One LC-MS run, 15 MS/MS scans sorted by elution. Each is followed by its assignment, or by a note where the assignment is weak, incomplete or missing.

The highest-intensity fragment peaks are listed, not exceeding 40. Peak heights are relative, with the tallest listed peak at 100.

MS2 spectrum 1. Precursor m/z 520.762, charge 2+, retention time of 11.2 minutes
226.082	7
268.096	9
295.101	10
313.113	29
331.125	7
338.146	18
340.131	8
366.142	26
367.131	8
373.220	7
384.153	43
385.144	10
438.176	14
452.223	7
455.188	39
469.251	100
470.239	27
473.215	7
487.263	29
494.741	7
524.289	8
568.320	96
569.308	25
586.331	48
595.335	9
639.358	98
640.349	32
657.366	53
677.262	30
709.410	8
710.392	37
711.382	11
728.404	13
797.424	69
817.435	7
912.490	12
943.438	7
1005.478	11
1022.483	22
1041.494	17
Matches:
- ENS[Dehydrated]AAVNTPR	70%
- ENSAAVNT[Dehydrated]PR	10%
The peaks do not settle the modification site.
Peak identities (best match):
226.082	7	b(2)-18
268.096	9	unknown
295.101	10	b(3)-18
313.113	29	b(3)
331.125	7	unknown
338.146	18	unknown
340.131	8	unknown
366.142	26	b(4)-18
367.131	8	unknown
373.220	7	y(3)
384.153	43	b(4)
385.144	10	unknown
438.176	14	unknown
452.223	7	unknown
455.188	39	b(5)
469.251	100	y(4)-18
470.239	27	y(4)-17
473.215	7	unknown
487.263	29	y(4)
494.741	7	unknown
524.289	8	unknown
568.320	96	y(5)-18
569.308	25	y(5)-17
586.331	48	y(5)
595.335	9	unknown
639.358	98	y(6)-18
640.349	32	y(6)-17
657.366	53	y(6)
677.262	30	unknown
709.410	8	unknown
710.392	37	y(7)-18
711.382	11	y(7)-17
728.404	13	y(7)
797.424	69	y(8)
817.435	7	unknown
912.490	12	unknown
943.438	7	unknown
1005.478	11	unknown
1022.483	22	unknown
1041.494	17	unknown

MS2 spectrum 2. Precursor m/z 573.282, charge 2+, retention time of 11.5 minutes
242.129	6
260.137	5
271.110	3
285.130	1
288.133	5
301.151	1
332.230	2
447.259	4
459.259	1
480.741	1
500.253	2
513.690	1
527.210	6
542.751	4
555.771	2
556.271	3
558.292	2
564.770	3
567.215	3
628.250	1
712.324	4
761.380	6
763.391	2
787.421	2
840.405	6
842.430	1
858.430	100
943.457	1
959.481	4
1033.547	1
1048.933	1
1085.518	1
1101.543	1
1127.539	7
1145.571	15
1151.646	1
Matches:
- WTPGEQN[Deamidated]GKK	98%
PTMs: deamidation on N7 | Calculated monoisotopic mass: 1144.5513 Da | Cleavages seen: 5 of 9
Peak identities:
242.129	6	unknown
260.137	5	a(2)
271.110	3	unknown
285.130	1	unknown
288.133	5	b(2)
301.151	1	int N[Deamidated]GK
332.230	2	y(3)
447.259	4	y(4)
459.259	1	unknown
480.741	1	unknown
500.253	2	unknown
513.690	1	unknown
527.210	6	int PGEQN[Deamidated]
542.751	4	unknown
555.771	2	unknown
556.271	3	unknown
558.292	2	y(5)-17
564.770	3	precursor-17^2
567.215	3	unknown
628.250	1	unknown
712.324	4	unknown
761.380	6	y(7)
763.391	2	unknown
787.421	2	unknown
840.405	6	unknown
842.430	1	unknown
858.430	100	y(8)
943.457	1	unknown
959.481	4	y(9)
1033.547	1	unknown
1048.933	1	unknown
1085.518	1	unknown
1101.543	1	unknown
1127.539	7	unknown
1145.571	15	unknown
1151.646	1	unknown

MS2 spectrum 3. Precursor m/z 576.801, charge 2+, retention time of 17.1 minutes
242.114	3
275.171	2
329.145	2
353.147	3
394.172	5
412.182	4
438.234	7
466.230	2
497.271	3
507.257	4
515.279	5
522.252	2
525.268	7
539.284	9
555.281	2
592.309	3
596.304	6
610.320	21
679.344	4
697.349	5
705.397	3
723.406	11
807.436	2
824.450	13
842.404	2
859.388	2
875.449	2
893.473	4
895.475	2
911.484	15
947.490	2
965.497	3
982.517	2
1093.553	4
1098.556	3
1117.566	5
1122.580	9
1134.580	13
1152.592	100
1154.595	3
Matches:
- ST[Dehydrated]ASTIATYQK	50%
- S[Dehydrated]TASTIATYQK	40%
The peaks do not settle the modification site.
Protein: TonB-dependent Receptor Plug Domain (SAMN05444388_10978, A0A1M5S0F2) | Protein positions: 325-335
Peak identities (best match):
242.114	3	b(3)
275.171	2	y(2)
329.145	2	b(4)
353.147	3	unknown
394.172	5	unknown
412.182	4	b(5)-18
438.234	7	y(3)
466.230	2	unknown
497.271	3	unknown
507.257	4	unknown
515.279	5	unknown
522.252	2	y(4)-17
525.268	7	b(6)-18
539.284	9	y(4)
555.281	2	unknown
592.309	3	y(5)-18
596.304	6	b(7)-18
610.320	21	y(5)
679.344	4	unknown
697.349	5	b(8)-18
705.397	3	y(6)-18
723.406	11	y(6)
807.436	2	unknown
824.450	13	y(7)
842.404	2	unknown
859.388	2	unknown
875.449	2	unknown
893.473	4	y(8)-18
895.475	2	unknown
911.484	15	y(8)
947.490	2	unknown
965.497	3	y(9)-17
982.517	2	y(9)
1093.553	4	unknown
1098.556	3	unknown
1117.566	5	unknown
1122.580	9	unknown
1134.580	13	unknown
1152.592	100	precursor
1154.595	3	unknown

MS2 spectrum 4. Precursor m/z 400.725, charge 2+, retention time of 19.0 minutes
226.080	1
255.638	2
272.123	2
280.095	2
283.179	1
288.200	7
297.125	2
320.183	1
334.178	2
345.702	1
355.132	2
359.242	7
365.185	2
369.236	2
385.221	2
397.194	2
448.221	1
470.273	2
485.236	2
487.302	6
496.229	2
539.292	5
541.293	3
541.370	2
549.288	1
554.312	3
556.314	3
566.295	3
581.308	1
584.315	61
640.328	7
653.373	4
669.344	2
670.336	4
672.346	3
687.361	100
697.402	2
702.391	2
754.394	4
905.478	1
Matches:
- LMS[Dehydrated]QALR	90%
PTMs: dehydration on S3 | Calculated monoisotopic mass: 799.4374 Da | Cleavages seen: 5 of 6 | Protein: Protein RecA (recA, A0A1J7CBC5) | Protein positions: 172-178
Peak identities:
226.080	1	unknown
255.638	2	unknown
272.123	2	unknown
280.095	2	unknown
283.179	1	unknown
288.200	7	y(2)
297.125	2	unknown
320.183	1	unknown
334.178	2	unknown
345.702	1	unknown
355.132	2	unknown
359.242	7	y(3)
365.185	2	unknown
369.236	2	unknown
385.221	2	unknown
397.194	2	unknown
448.221	1	unknown
470.273	2	y(4)-17
485.236	2	unknown
487.302	6	y(4)
496.229	2	b(5)-17
539.292	5	y(5)-17
541.293	3	unknown
541.370	2	unknown
549.288	1	unknown
554.312	3	unknown
556.314	3	y(5)
566.295	3	unknown
581.308	1	unknown
584.315	61	unknown
640.328	7	unknown
653.373	4	unknown
669.344	2	y(6)-18
670.336	4	y(6)-17
672.346	3	unknown
687.361	100	y(6)
697.402	2	unknown
702.391	2	unknown
754.394	4	unknown
905.478	1	unknown

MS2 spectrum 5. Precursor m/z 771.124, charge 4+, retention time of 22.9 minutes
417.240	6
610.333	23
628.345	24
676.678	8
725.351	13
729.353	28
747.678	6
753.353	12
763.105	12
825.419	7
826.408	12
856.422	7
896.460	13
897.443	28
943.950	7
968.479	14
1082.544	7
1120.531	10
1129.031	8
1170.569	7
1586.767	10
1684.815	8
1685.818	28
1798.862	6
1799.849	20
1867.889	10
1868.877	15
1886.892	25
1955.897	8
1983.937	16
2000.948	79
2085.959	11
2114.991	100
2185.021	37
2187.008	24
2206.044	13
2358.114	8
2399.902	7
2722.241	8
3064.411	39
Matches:
- TTAQIHTNYRDGLDVNSNNAAT[Dehydrated]NPNGVNK	40%
Peak identities:
417.240	6	y(4)
610.333	23	unknown
628.345	24	y(6)
676.678	8	unknown
725.351	13	y(7)-17
729.353	28	b(20)^3
747.678	6	unknown
753.353	12	unknown
763.105	12	unknown
825.419	7	y(8)
826.408	12	unknown
856.422	7	unknown
896.460	13	y(9)
897.443	28	unknown
943.950	7	b(17)^2
968.479	14	unknown
1082.544	7	unknown
1120.531	10	b(21)-17^2
1129.031	8	b(21)^2
1170.569	7	b(22)^2
1586.767	10	b(14)
1684.815	8	unknown
1685.818	28	b(15)
1798.862	6	unknown
1799.849	20	b(16)
1867.889	10	unknown
1868.877	15	b(17)-18
1886.892	25	b(17)
1955.897	8	unknown
1983.937	16	b(18)-17
2000.948	79	b(18)
2085.959	11	unknown
2114.991	100	b(19)
2185.021	37	unknown
2187.008	24	unknown
2206.044	13	unknown
2358.114	8	unknown
2399.902	7	unknown
2722.241	8	b(26)
3064.411	39	unknown

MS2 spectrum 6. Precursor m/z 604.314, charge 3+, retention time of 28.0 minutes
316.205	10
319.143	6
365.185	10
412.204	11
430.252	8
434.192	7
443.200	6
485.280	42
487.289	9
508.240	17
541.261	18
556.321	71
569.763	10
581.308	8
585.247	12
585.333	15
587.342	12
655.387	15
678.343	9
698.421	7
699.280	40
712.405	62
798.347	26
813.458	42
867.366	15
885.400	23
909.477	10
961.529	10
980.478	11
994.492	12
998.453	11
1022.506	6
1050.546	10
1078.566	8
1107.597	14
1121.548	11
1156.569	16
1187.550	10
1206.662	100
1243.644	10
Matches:
- HNFGENVSLTGVAGGT[Dehydrated]IR	85%
PTMs: dehydration on T16 | Calculated monoisotopic mass: 1809.9122 Da | Cleavages seen: 9 of 17 | Protein: SusC-like TonB-dependent receptor (Fjoh_0403, A5FMY7) | Protein positions: 574-591
Peak identities:
316.205	10	unknown
319.143	6	unknown
365.185	10	unknown
412.204	11	unknown
430.252	8	unknown
434.192	7	b(8)-18^2
443.200	6	b(8)^2
485.280	42	y(5)
487.289	9	unknown
508.240	17	unknown
541.261	18	b(10)-18^2
556.321	71	y(6)
569.763	10	b(11)-18^2
581.308	8	unknown
585.247	12	b(5)
585.333	15	unknown
587.342	12	unknown
655.387	15	y(7)
678.343	9	unknown
698.421	7	unknown
699.280	40	b(6)
712.405	62	y(8)
798.347	26	b(7)
813.458	42	y(9)
867.366	15	b(8)-18
885.400	23	b(8)
909.477	10	unknown
961.529	10	unknown
980.478	11	b(9)-18
994.492	12	unknown
998.453	11	b(9)
1022.506	6	unknown
1050.546	10	unknown
1078.566	8	unknown
1107.597	14	unknown
1121.548	11	unknown
1156.569	16	unknown
1187.550	10	unknown
1206.662	100	unknown
1243.644	10	unknown

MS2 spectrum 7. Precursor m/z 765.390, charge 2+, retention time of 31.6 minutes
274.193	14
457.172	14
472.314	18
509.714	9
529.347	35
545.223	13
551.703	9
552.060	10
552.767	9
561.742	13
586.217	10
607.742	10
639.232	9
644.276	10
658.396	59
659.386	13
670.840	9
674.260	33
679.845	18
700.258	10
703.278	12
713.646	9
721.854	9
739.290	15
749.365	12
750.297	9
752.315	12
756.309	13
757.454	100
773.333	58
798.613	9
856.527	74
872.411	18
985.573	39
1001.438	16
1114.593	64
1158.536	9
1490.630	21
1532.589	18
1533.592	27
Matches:
- ATDQEEVVEGVVVR	90%
PTMs: none | Calculated monoisotopic mass: 1528.7733 Da | Cleavages seen: 6 of 13
Peak identities:
274.193	14	unknown
457.172	14	unknown
472.314	18	unknown
509.714	9	unknown
529.347	35	y(5)
545.223	13	b(5)
551.703	9	unknown
552.060	10	unknown
552.767	9	unknown
561.742	13	unknown
586.217	10	unknown
607.742	10	unknown
639.232	9	unknown
644.276	10	unknown
658.396	59	y(6)
659.386	13	unknown
670.840	9	y(12)-17^2
674.260	33	b(6)
679.845	18	unknown
700.258	10	unknown
703.278	12	unknown
713.646	9	unknown
721.854	9	unknown
739.290	15	unknown
749.365	12	unknown
750.297	9	unknown
752.315	12	unknown
756.309	13	b(7)-17
757.454	100	y(7)
773.333	58	b(7)
798.613	9	unknown
856.527	74	y(8)
872.411	18	b(8)
985.573	39	y(9)
1001.438	16	b(9)
1114.593	64	y(10)
1158.536	9	unknown
1490.630	21	unknown
1532.589	18	unknown
1533.592	27	unknown

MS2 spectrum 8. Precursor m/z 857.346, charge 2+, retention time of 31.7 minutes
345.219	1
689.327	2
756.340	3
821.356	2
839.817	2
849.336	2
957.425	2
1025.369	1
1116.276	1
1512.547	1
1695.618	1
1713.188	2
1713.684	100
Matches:
- N[Deamidated]SEFDYHMNDDLGR	50%
Peak identities:
345.219	1	y(3)
689.327	2	y(6)
756.340	3	unknown
821.356	2	unknown
839.817	2	unknown
849.336	2	unknown
957.425	2	y(8)
1025.369	1	b(8)
1116.276	1	unknown
1512.547	1	unknown
1695.618	1	unknown
1713.188	2	unknown
1713.684	100	precursor

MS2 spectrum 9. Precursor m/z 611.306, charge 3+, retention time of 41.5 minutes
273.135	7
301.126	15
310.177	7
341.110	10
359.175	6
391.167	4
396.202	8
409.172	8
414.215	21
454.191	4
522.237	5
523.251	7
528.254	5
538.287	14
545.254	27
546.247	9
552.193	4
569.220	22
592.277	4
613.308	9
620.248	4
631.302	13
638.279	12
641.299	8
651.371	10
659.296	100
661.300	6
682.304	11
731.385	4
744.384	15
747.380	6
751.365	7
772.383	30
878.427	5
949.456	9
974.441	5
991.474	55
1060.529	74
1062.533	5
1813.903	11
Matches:
- HYLMNIPT[Dehydrated]NDIDLYK	50%
- HYLMNIPTND[Dehydrated]IDLYK	35%
The peaks do not settle the modification site.
Peak identities (best match):
273.135	7	b(4)^2
301.126	15	b(2)
310.177	7	y(2)
341.110	10	unknown
359.175	6	int LMN
391.167	4	unknown
396.202	8	b(3)-18
409.172	8	unknown
414.215	21	b(3)
454.191	4	unknown
522.237	5	int YLMN
523.251	7	int PT[Dehydrated]NDI
528.254	5	unknown
538.287	14	y(4)
545.254	27	b(4)
546.247	9	unknown
552.193	4	unknown
569.220	22	unknown
592.277	4	unknown
613.308	9	unknown
620.248	4	unknown
631.302	13	a(5)
638.279	12	int PT[Dehydrated]NDID
641.299	8	unknown
651.371	10	y(5)
659.296	100	b(5)
661.300	6	unknown
682.304	11	unknown
731.385	4	unknown
744.384	15	a(6)
747.380	6	unknown
751.365	7	unknown
772.383	30	b(6)
878.427	5	unknown
949.456	9	unknown
974.441	5	unknown
991.474	55	unknown
1060.529	74	y(9)
1062.533	5	unknown
1813.903	11	unknown

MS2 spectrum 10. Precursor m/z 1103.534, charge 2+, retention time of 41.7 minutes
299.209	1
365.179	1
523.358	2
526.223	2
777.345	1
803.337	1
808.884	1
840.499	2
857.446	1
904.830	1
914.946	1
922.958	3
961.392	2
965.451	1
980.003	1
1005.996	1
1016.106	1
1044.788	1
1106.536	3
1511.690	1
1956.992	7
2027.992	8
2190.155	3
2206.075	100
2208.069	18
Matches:
- VKPVVVSMGNYAASGGYYIAC[Carbamidomethyl]	90%
PTMs: carbamidomethylation on C21 | Calculated monoisotopic mass: 2205.0598 Da | Cleavages seen: 7 of 20
Peak identities:
299.209	1	unknown
365.179	1	unknown
523.358	2	b(5)
526.223	2	y(4)
777.345	1	unknown
803.337	1	y(7)
808.884	1	unknown
840.499	2	b(8)
857.446	1	unknown
904.830	1	unknown
914.946	1	unknown
922.958	3	unknown
961.392	2	y(9)
965.451	1	unknown
980.003	1	unknown
1005.996	1	b(20)-17^2
1016.106	1	unknown
1044.788	1	unknown
1106.536	3	unknown
1511.690	1	unknown
1956.992	7	b(19)
2027.992	8	b(20)
2190.155	3	unknown
2206.075	100	unknown
2208.069	18	unknown

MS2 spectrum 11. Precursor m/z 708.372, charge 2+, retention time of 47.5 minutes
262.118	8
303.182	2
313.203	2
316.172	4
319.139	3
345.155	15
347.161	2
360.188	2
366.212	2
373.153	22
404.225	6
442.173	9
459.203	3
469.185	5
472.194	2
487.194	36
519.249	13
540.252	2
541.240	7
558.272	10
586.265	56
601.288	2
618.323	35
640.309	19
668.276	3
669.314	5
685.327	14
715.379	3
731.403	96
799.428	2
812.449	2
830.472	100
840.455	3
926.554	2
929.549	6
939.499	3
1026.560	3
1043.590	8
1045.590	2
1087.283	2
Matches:
- AN[Ammonia-loss]GFNVVIVDTAGR	70%
Peak identities:
262.118	8	int FN
303.182	2	y(3)
313.203	2	unknown
316.172	4	unknown
319.139	3	int GFN
345.155	15	a(4)
347.161	2	unknown
360.188	2	unknown
366.212	2	y(7)^2
373.153	22	b(4)
404.225	6	y(4)
442.173	9	unknown
459.203	3	a(5)
469.185	5	b(5)-18
472.194	2	unknown
487.194	36	b(5)
519.249	13	y(5)
540.252	2	unknown
541.240	7	unknown
558.272	10	a(6)
586.265	56	b(6)
601.288	2	y(6)-17
618.323	35	y(6)
640.309	19	unknown
668.276	3	unknown
669.314	5	unknown
685.327	14	b(7)
715.379	3	unknown
731.403	96	y(7)
799.428	2	unknown
812.449	2	y(8)-18
830.472	100	y(8)
840.455	3	unknown
926.554	2	unknown
929.549	6	y(9)
939.499	3	unknown
1026.560	3	y(10)-17
1043.590	8	y(10)
1045.590	2	unknown
1087.283	2	unknown

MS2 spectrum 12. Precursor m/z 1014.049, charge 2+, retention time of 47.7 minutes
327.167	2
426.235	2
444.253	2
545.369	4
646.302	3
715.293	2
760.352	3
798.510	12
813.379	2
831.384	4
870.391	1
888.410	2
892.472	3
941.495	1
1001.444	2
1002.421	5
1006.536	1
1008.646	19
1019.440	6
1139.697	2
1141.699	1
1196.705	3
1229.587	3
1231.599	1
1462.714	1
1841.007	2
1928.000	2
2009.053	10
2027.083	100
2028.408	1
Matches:
- VSGTVSDNAGMPLPGVSVLVK	99%
PTMs: none | Calculated monoisotopic mass: 2026.0769 Da | Cleavages seen: 11 of 20
Peak identities:
327.167	2	b(4)-18
426.235	2	b(5)-18
444.253	2	b(5)
545.369	4	y(5)
646.302	3	b(7)
715.293	2	unknown
760.352	3	b(8)
798.510	12	y(8)
813.379	2	b(9)-18
831.384	4	b(9)
870.391	1	b(10)-18
888.410	2	b(10)
892.472	3	y(18)^2
941.495	1	unknown
1001.444	2	b(11)-18
1002.421	5	b(11)-17
1006.536	1	unknown
1008.646	19	y(10)
1019.440	6	b(11)
1139.697	2	y(11)
1141.699	1	unknown
1196.705	3	y(12)
1229.587	3	b(13)
1231.599	1	unknown
1462.714	1	unknown
1841.007	2	y(19)
1928.000	2	y(20)
2009.053	10	unknown
2027.083	100	precursor
2028.408	1	unknown

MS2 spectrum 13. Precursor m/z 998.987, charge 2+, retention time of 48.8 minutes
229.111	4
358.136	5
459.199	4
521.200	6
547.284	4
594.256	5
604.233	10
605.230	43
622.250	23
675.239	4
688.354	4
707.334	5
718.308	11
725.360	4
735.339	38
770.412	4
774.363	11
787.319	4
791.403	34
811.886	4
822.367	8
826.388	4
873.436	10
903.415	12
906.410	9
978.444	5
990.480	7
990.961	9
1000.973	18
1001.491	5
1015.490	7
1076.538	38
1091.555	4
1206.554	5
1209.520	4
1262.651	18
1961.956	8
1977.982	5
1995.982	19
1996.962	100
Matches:
- N[Deamidated]GANTYISVGLDPFTQGNK	65%
- NGAN[Deamidated]TYISVGLDPFTQGNK	30%
The peaks do not settle the modification site.
Protein: TonB-dependent transporter Oar-like beta-barrel domain-containing protein (Fjoh_3841, A5FD66) | Protein positions: 466-484
Peak identities (best match):
229.111	4	unknown
358.136	5	b(4)
459.199	4	unknown
521.200	6	unknown
547.284	4	y(5)
594.256	5	a(6)
604.233	10	b(6)-18
605.230	43	b(6)-17
622.250	23	b(6)
675.239	4	unknown
688.354	4	y(13)^2
707.334	5	a(7)
718.308	11	b(7)-17
725.360	4	unknown
735.339	38	b(7)
770.412	4	unknown
774.363	11	y(7)-17
787.319	4	unknown
791.403	34	y(7)
811.886	4	unknown
822.367	8	b(8)
826.388	4	unknown
873.436	10	unknown
903.415	12	b(9)-18
906.410	9	unknown
978.444	5	b(10)
990.480	7	precursor-17^2
990.961	9	unknown
1000.973	18	unknown
1001.491	5	y(9)-18
1015.490	7	unknown
1076.538	38	y(10)
1091.555	4	b(11)
1206.554	5	b(12)
1209.520	4	unknown
1262.651	18	y(12)
1961.956	8	unknown
1977.982	5	unknown
1995.982	19	unknown
1996.962	100	precursor

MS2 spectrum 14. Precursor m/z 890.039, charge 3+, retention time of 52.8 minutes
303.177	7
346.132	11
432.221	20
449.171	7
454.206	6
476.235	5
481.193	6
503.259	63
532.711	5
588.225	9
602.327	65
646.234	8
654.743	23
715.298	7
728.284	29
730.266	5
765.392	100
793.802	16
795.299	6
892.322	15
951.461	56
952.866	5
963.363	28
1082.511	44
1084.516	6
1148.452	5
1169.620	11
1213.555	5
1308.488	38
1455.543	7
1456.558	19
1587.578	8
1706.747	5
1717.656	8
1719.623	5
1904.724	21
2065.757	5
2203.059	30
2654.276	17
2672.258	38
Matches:
- C[Pyro-carbamidomethyl]RAENDYATEDFMMWYVAEQR	65%
Peak identities:
303.177	7	y(2)
346.132	11	unknown
432.221	20	y(3)
449.171	7	int MMW
454.206	6	unknown
476.235	5	y(7)^2
481.193	6	int MWY
503.259	63	y(4)
532.711	5	b(9)^2
588.225	9	b(10)-18^2
602.327	65	y(5)
646.234	8	b(11)-17^2
654.743	23	b(11)^2
715.298	7	unknown
728.284	29	b(12)^2
730.266	5	unknown
765.392	100	y(6)
793.802	16	b(13)^2
795.299	6	unknown
892.322	15	b(7)
951.461	56	y(7)
952.866	5	unknown
963.363	28	b(8)
1082.511	44	y(8)
1084.516	6	unknown
1148.452	5	unknown
1169.620	11	unknown
1213.555	5	y(9)
1308.488	38	b(11)
1455.543	7	b(12)
1456.558	19	unknown
1587.578	8	unknown
1706.747	5	unknown
1717.656	8	b(14)
1719.623	5	unknown
1904.724	21	unknown
2065.757	5	unknown
2203.059	30	unknown
2654.276	17	unknown
2672.258	38	unknown

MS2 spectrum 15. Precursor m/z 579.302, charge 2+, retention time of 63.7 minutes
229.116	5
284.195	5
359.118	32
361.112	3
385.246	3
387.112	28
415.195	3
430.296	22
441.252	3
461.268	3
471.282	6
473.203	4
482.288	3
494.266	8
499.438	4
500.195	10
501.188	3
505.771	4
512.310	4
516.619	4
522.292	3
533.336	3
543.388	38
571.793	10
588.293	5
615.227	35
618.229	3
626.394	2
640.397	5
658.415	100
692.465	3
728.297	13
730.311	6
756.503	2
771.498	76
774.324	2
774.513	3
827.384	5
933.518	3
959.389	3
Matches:
- C[Pyro-carbamidomethyl]GWLDLVALK	70%
Peak identities:
229.116	5	unknown
284.195	5	int LVA
359.118	32	a(3)
361.112	3	unknown
385.246	3	unknown
387.112	28	b(3)
415.195	3	int WLD
430.296	22	y(4)
441.252	3	unknown
461.268	3	unknown
471.282	6	unknown
473.203	4	unknown
482.288	3	unknown
494.266	8	unknown
499.438	4	unknown
500.195	10	b(4)
501.188	3	unknown
505.771	4	unknown
512.310	4	unknown
516.619	4	unknown
522.292	3	unknown
533.336	3	unknown
543.388	38	y(5)
571.793	10	unknown
588.293	5	unknown
615.227	35	b(5)
618.229	3	unknown
626.394	2	unknown
640.397	5	y(6)-18
658.415	100	y(6)
692.465	3	unknown
728.297	13	b(6)
730.311	6	unknown
756.503	2	unknown
771.498	76	y(7)
774.324	2	unknown
774.513	3	unknown
827.384	5	b(7)
933.518	3	unknown
959.389	3	unknown

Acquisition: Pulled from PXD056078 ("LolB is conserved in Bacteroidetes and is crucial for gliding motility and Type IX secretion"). This one is from Flavobacterium johnsoniae. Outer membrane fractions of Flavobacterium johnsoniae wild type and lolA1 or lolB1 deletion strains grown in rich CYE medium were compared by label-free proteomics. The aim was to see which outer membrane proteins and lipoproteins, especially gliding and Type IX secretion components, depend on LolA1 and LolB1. Digestion: trypsin. For these measurements the instrument was timsTOF Pro.